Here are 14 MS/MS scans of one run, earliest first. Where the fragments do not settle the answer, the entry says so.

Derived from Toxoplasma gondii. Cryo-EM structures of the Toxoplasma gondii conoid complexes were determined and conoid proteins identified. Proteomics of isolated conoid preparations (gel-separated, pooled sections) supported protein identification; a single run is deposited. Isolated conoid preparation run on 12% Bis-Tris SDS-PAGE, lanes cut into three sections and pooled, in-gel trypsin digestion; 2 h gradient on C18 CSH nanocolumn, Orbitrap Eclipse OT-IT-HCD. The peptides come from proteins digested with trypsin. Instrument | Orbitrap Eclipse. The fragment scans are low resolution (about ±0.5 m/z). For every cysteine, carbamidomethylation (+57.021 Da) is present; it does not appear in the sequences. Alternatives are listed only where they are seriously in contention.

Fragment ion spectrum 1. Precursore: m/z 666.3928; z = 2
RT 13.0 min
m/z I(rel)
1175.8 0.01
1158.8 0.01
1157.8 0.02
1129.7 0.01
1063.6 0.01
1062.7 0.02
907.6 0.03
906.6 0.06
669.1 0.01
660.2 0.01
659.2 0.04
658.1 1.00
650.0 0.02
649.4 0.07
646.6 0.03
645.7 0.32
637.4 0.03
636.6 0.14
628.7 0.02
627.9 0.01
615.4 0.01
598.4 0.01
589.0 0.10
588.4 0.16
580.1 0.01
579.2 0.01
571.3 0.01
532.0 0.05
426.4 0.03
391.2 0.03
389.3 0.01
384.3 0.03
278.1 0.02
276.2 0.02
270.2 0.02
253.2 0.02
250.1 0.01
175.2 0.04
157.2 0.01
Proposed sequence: IRRPHGNGGIVR
Match confidence: 0.90
Also possible: none close
Monoisotopic mass: 1330.7694 Da
Bonds covered: 3 of 11
Protein match: Ribosomal protein RPL35A (RPL35A, A0A125YPQ7)
Observed mass: 1330.771 Da
Annotation: 175.2 = y1, 253.2 = b2-NH3, 532.0 = y10²⁺, 906.6 = y9, 907.6 = y9 iso1, 1157.8 = b11, 1158.8 = b11 iso1

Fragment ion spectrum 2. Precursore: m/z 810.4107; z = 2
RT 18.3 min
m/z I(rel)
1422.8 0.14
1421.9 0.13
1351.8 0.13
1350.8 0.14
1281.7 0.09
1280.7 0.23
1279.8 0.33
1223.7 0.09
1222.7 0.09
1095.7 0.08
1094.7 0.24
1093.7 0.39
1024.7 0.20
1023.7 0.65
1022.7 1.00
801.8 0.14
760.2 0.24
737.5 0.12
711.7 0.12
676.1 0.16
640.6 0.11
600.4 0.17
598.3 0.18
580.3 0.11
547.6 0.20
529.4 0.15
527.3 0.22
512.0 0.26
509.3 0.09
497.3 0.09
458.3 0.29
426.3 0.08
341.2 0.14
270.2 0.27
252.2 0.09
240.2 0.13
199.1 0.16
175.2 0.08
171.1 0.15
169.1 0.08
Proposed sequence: TPAAGEAPSTHAAPSVR
Match confidence: 0.99
Also possible: none close
Monoisotopic mass: 1618.8063 Da
Bonds covered: 12 of 16
Protein match: Uncharacterized protein (TGME49_293540, A0A125YQW3)
Observed mass: 1618.807 Da
Annotation: 171.1 = a2, 175.2 = y1, 199.1 = b2, 252.2 = b3-H2O, 270.2 = b3, 341.2 = b4, 458.3 = y4, 509.3 = b6-H2O, 512.0 = y10²⁺, 527.3 = b6, 529.4 = y5, 547.6 = y11²⁺, 580.3 = b7-H2O, 598.3 = b7, 600.4 = y6, 640.6 = y13²⁺, 676.1 = y14²⁺, 711.7 = y15²⁺, 737.5 = y7, 760.2 = y16²⁺, 801.8 = precursor-H2O²⁺, 1022.7 = y10, 1023.7 = y10 iso1, 1093.7 = y11, 1094.7 = y11 iso1, 1222.7 = y12, 1279.8 = y13, 1280.7 = y13 iso1, 1350.8 = y14, 1351.8 = y14 iso1, 1421.9 = y15, 1422.8 = y15 iso1

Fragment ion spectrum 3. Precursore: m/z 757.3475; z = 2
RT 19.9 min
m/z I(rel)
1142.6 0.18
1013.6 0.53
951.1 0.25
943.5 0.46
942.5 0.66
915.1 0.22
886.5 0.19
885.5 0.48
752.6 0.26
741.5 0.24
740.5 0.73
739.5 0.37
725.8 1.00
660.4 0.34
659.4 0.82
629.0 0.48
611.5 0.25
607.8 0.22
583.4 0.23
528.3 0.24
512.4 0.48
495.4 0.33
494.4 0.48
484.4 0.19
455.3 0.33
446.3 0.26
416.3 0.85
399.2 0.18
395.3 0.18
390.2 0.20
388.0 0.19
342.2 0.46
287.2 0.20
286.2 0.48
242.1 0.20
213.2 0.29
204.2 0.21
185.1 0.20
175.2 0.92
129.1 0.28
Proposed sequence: GDISGAAGPEPGDQSR
Match confidence: 0.90
Also possible: none close
Monoisotopic mass: 1512.6805 Da
Bonds covered: 7 of 15
Protein match: Uncharacterized protein (TGRH88_080630, A0A7J6K555)
Observed mass: 1512.680 Da
Annotation: 175.2 = y1, 286.2 = b3, 390.2 = y3, 659.4 = y6, 660.4 = y6 iso1, 885.5 = y8, 886.5 = y8 iso1, 942.5 = y9, 943.5 = y9 iso1, 1013.6 = y10

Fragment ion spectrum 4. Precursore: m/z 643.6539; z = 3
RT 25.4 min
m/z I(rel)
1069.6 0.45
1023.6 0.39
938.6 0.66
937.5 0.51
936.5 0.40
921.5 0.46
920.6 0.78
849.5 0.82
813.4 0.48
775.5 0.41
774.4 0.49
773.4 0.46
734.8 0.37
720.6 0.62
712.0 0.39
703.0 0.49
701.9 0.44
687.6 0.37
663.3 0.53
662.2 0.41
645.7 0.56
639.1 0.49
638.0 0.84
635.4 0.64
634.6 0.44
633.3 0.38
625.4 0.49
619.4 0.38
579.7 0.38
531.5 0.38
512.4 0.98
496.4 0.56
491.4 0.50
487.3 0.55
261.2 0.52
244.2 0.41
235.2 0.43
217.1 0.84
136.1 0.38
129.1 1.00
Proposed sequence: ENQHGSDKLAGEGVFVNK
Match confidence: 0.90
Also possible: none close
Monoisotopic mass: 1927.9388 Da
Bonds covered: 7 of 17
Protein match: Uncharacterized protein (TGME49_225690, S8G5U5)
Observed mass: 1927.940 Da
Annotation: 129.1 = y1-H2O, 244.2 = b2, 261.2 = y2, 638.0 = precursor-H2O³⁺, 662.2 = b13²⁺, 663.3 = y6, 712.0 = b14²⁺, 849.5 = y8, 920.6 = y9, 921.5 = y9 iso1

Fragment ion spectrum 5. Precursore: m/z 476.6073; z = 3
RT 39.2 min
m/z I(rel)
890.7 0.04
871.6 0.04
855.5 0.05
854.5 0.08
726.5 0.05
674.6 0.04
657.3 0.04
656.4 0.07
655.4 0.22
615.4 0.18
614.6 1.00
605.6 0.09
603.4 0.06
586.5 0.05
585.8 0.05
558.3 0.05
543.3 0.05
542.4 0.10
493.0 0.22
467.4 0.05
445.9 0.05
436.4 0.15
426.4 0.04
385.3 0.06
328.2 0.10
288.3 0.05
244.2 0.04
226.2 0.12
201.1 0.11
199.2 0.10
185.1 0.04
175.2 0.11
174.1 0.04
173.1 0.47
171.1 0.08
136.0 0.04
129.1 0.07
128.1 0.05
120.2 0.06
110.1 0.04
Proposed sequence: SIGSVIGAGGANLRR
Match confidence: 0.99
Also possible: none close
Monoisotopic mass: 1426.8005 Da
Bonds covered: 6 of 14
Protein match: FUSE-binding protein 2 / KH-type splicing regulatory protein (FUBP2, A0A125YI48)
Observed mass: 1426.800 Da
Annotation: 173.1 = a2, 175.2 = y1, 201.1 = b2, 436.4 = y9²⁺, 493.0 = y10²⁺ or b12²⁺, 542.4 = y11²⁺, 558.3 = y4, 585.8 = y12²⁺, 605.6 = y13-H2O²⁺, 614.6 = y13²⁺, 871.6 = y9

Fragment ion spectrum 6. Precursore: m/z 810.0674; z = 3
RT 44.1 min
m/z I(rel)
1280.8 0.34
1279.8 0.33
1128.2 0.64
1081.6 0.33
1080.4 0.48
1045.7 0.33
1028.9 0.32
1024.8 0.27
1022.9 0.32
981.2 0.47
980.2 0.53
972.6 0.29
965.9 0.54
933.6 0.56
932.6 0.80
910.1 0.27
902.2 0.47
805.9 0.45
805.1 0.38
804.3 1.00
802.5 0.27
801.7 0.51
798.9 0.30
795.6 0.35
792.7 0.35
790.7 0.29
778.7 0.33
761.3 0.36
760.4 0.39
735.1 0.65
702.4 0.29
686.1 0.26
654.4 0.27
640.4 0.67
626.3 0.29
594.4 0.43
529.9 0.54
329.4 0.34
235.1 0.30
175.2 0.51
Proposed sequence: IRDLQQTVASEESQGEYYRR
Match confidence: 0.90
Also possible: none close
Monoisotopic mass: 2427.1779 Da
Bonds covered: 9 of 19
Protein match: Uncharacterized protein (TGME49_239300, S8GG84)
Observed mass: 2427.180 Da
Annotation: 175.2 = y1, 329.4 = y4²⁺, 529.9 = y8²⁺, 594.4 = y9²⁺, 626.3 = b5, 686.1 = b12²⁺, 702.4 = y11²⁺, 804.3 = precursor-H2O³⁺, 902.2 = y15²⁺, 965.9 = y16²⁺, 1022.9 = y17²⁺, 1080.4 = y18²⁺

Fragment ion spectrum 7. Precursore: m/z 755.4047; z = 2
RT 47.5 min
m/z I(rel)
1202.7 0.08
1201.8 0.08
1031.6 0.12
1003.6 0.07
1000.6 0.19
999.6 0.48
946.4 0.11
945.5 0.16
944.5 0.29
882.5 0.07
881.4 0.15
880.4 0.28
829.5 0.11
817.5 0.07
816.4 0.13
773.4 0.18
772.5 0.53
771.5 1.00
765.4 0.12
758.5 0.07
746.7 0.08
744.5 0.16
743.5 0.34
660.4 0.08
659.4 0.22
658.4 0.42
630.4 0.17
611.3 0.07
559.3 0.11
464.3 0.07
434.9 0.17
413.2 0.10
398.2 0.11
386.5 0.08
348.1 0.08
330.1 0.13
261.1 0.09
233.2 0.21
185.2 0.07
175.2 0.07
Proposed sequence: IALNVPASAAQPSDR
Match confidence: 0.70
Also possible: LAARQARHQSTDR (prob. 0.15); something unlisted (prob. 0.15)
Observed mass: 1508.795 Da
Annotation (first sequence): 175.2 = y1, 185.2 = b2, 746.7 = precursor-H2O²⁺, 880.4 = a10, 999.6 = y10, 1000.6 = y10 iso1, 1202.7 = b13-H2O

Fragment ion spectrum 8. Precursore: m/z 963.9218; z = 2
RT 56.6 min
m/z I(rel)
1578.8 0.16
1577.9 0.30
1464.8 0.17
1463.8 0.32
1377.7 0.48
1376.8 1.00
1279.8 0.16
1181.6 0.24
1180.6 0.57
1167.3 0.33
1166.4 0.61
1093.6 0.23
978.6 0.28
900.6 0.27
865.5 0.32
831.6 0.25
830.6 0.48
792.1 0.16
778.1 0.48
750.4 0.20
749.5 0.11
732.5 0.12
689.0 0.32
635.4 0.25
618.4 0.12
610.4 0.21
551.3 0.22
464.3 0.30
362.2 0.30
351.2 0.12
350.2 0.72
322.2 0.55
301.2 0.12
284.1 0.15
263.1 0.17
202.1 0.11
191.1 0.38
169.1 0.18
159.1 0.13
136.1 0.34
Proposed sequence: YWNSPVSDIDDNSSEAK
Match confidence: 0.99
Also possible: none close
Monoisotopic mass: 1925.8279 Da
Bonds covered: 10 of 16
Protein match: Ankyrin repeat-containing protein (TGME49_261710, A0A125YR38)
Observed mass: 1925.829 Da
Annotation: 159.1 = imm W, 322.2 = a2, 350.2 = b2, 351.2 = b2 iso1, 464.3 = b3, 551.3 = b4, 618.4 = y6-NH3, 635.4 = y6, 689.0 = y13²⁺, 732.5 = y14²⁺ or y7-H2O, 750.4 = y7, 865.5 = y8, 978.6 = y9, 1093.6 = y10, 1180.6 = y11, 1181.6 = y11 iso1, 1279.8 = y12, 1376.8 = y13, 1377.7 = y13 iso1, 1463.8 = y14, 1464.8 = y14 iso1, 1577.9 = y15, 1578.8 = y15 iso1

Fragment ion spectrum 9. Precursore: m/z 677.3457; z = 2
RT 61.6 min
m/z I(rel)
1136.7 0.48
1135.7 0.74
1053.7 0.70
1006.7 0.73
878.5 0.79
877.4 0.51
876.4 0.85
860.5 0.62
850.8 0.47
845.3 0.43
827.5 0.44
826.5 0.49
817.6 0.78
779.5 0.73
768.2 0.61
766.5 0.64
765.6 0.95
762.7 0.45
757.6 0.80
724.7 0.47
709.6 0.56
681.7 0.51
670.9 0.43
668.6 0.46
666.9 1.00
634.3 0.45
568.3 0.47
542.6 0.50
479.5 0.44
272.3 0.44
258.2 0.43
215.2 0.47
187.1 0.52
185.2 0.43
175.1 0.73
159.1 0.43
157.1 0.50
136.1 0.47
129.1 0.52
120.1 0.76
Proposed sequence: AM(ox)EGALGVASYLR
Match confidence: 0.90
Also possible: none close
Monoisotopic mass: 1352.6758 Da
Bonds covered: 5 of 12
Protein match: Ferlin 2 (TGRH88_069870, A0A7J6K2G0)
Observed mass: 1352.677 Da
Annotation: 136.1 = imm Y, 175.1 = y1, 568.3 = y11²⁺, 668.6 = precursor-H2O²⁺, 765.6 = y7, 878.5 = y8, 1006.7 = y10, 1135.7 = y11, 1136.7 = y11 iso1

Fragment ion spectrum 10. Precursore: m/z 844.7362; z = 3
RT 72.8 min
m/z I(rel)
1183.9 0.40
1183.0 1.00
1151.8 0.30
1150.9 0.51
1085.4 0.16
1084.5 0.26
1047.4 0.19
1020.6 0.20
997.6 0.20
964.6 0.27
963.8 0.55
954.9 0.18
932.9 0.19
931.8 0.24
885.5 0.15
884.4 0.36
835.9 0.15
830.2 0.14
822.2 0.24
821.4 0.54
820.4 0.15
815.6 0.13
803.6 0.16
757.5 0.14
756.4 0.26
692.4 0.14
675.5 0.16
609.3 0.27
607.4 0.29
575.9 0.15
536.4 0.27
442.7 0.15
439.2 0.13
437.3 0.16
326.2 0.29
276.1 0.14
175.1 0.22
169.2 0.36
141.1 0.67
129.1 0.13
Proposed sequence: APPDLLPAKSDDDLSLQM(ox)GDFDR
Match confidence: 0.90
Also possible: none close
Monoisotopic mass: 2531.1850 Da
Bonds covered: 11 of 22
Protein match: Uncharacterized protein (TGME49_295420, A0A125YIK6)
Observed mass: 2531.187 Da
Annotation: 141.1 = a2, 169.2 = b2, 175.1 = y1, 437.3 = y3, 442.7 = y7²⁺, 607.4 = b6, 609.3 = y5, 756.4 = y6, 815.6 = y14²⁺, 821.4 = y22³⁺, 884.4 = y7, 885.5 = y7 iso1, 963.8 = y17²⁺, 997.6 = y8, 1084.5 = y9, 1085.4 = y9 iso1, 1183.0 = y21²⁺

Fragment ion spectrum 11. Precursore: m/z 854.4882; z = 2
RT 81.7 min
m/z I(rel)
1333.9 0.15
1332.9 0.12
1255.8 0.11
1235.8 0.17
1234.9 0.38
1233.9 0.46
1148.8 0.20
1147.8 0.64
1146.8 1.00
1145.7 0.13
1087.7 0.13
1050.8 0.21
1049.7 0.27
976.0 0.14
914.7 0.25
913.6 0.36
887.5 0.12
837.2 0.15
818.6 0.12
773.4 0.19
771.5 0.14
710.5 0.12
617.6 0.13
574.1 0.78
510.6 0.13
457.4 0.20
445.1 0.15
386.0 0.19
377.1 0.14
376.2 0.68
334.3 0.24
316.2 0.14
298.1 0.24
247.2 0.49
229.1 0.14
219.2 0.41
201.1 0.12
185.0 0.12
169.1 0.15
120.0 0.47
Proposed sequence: FVEVSPPLESLHLLK
Match confidence: 0.99
Also possible: none close
Monoisotopic mass: 1706.9607 Da
Bonds covered: 7 of 14
Protein match: Uncharacterized protein (TGME49_244470, S8GFE9)
Observed mass: 1706.962 Da
Annotation: 219.2 = a2, 229.1 = b2-H2O, 247.2 = b2, 376.2 = b3, 377.1 = b3 iso1, 510.6 = y4, 574.1 = y10²⁺, 617.6 = y11²⁺, 710.5 = y6, 1049.7 = y9, 1050.8 = y9 iso1, 1146.8 = y10, 1147.8 = y10 iso1, 1233.9 = y11, 1234.9 = y11 iso1, 1332.9 = y12

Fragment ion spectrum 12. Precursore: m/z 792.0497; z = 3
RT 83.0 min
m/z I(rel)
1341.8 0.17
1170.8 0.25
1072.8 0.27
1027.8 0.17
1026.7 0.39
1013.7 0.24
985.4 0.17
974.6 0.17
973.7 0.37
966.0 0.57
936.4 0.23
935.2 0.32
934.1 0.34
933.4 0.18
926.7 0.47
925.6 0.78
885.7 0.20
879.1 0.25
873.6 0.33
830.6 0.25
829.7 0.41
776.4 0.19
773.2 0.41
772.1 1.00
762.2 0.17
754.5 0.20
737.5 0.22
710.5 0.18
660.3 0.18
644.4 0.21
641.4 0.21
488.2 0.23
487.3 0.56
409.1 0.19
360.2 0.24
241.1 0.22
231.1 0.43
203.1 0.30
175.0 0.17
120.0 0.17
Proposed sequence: TEEEEVDPFEGVSEHSLSLLK
Match confidence: 0.90
Also possible: none close
Monoisotopic mass: 2373.1224 Da
Bonds covered: 7 of 20
Protein match: Utp14 (TGME49_205500, S8GN30)
Observed mass: 2373.127 Da
Annotation: 120.0 = imm F, 203.1 = a2, 231.1 = b2, 360.2 = b3, 660.3 = y6, 772.1 = y14²⁺, 829.7 = y15²⁺, 879.1 = y16²⁺, 1013.7 = y9, 1072.8 = y19²⁺

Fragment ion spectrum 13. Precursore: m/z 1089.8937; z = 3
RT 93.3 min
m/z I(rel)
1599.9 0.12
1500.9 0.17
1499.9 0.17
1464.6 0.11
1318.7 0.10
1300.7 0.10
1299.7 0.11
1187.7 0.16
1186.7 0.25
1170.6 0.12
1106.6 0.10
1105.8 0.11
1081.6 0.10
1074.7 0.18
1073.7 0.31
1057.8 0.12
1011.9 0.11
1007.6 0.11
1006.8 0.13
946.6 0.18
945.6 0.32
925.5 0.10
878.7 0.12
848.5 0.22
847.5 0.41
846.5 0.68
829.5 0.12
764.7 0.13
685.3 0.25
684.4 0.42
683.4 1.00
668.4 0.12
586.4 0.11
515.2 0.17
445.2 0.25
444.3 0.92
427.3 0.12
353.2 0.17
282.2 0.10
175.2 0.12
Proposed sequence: GSEQTSLGSLSQAAPLAAVGQQLQVYPAAPGDR
Match confidence: 0.90
Also possible: none close
Monoisotopic mass: 3266.6531 Da
Bonds covered: 12 of 32
Protein match: Regulator of chromosome condensation (RCC1) repeat-containing protein (TGME49_280770, A0A125YQT3)
Observed mass: 3266.659 Da
Annotation: 175.2 = y1, 427.3 = y4-NH3, 444.3 = y4, 445.2 = y4 iso1, 515.2 = y5, 586.4 = y6, 683.4 = y7, 684.4 = y7 iso1, 764.7 = b16²⁺, 829.5 = y8-NH3 or b9-H2O, 846.5 = y8, 945.6 = y9, 946.6 = y9 iso1, 1011.9 = y20²⁺, 1073.7 = y10, 1074.7 = y10 iso1, 1186.7 = y11, 1187.7 = y11 iso1, 1299.7 = b14-H2O, 1300.7 = b14-H2O iso1, 1499.9 = y14, 1500.9 = y14 iso1

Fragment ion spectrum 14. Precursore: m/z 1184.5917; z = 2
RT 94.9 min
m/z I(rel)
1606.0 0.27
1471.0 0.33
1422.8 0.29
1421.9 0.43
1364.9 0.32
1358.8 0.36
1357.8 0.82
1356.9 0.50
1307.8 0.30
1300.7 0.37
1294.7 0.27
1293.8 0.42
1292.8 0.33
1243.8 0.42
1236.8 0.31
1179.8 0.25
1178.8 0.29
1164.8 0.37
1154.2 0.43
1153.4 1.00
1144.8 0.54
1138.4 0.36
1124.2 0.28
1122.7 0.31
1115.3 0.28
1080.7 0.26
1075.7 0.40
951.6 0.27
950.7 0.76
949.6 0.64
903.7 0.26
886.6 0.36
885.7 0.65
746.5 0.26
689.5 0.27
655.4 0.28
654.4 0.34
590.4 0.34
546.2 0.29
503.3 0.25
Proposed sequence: EFTSVAEALGGPLM(ox)PVVAM(ox)NFR
Match confidence: 0.60
Also possible: HLGYGEQTSTLYDRLANMAAR picked at isotope +1 (prob. 0.05); something unlisted (prob. 0.35)
Observed mass: 2367.169 Da
Annotation (first sequence): 546.2 = b5-H2O, 654.4 = y5, 746.5 = b7-H2O, 949.6 = y8